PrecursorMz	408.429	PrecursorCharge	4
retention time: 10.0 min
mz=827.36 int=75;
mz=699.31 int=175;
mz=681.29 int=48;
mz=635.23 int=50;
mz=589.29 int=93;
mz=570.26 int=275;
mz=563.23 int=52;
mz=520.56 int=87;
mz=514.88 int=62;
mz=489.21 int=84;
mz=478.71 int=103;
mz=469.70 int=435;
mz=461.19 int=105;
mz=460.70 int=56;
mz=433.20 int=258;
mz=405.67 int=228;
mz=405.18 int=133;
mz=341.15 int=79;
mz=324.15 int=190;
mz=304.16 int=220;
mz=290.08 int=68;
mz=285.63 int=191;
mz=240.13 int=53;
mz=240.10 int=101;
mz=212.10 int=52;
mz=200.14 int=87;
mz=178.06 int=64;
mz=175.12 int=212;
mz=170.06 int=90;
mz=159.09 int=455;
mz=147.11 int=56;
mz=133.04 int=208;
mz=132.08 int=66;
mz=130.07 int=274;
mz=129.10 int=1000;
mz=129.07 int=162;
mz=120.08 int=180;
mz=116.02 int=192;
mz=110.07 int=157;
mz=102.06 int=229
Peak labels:
| m/z | ion |
|---|---|
| 175.12 | y1 +R |
| 304.16 | y2 +E |
| 433.20 | y3 +E |
| 570.26 | y4 +H |
| 285.63 | y4^2 |
| 699.31 | y5 +E |
| 827.36 | y6 +Q |
| 478.71 | y7^2 +E |
| 520.56 | y11^3 |
| 200.14 | b2 +AK |
| 489.21 | b4 +EC[Carbamidomethyl] |
| 681.29 | y5-18 |
| 341.15 | y5-18^2 |
| 405.18 | y6-18^2 |
| 405.67 | y6-17^2 |
| 469.70 | y7-18^2 |
| 563.23 | y8-17^2 |
| 290.08 | EC[Carbamidomethyl] internal |
| 102.06 | imm(E) |
| 110.07 | imm(H) |
| 133.04 | imm(C(cam)) |
| 159.09 | imm(W) |
Best candidate: AKEC[Carbamidomethyl]WEQEHEER
Confidence: 0.99
Other contenders: none found
PTMs: carbamidomethylation on C4 | Molecular formula: C67H99N21O25S | Share of listed intensity explained: 58% | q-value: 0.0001 | Measured neutral mass: 1629.687 Da | Order not shown by the fragments: E3-C4

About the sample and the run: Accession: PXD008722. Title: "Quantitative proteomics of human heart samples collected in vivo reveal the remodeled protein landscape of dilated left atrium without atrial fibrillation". The biological material was derived from Homo sapiens. The enzyme used for digestion was trypsin. Instrument = Q Exactive; fragmentation = HCD.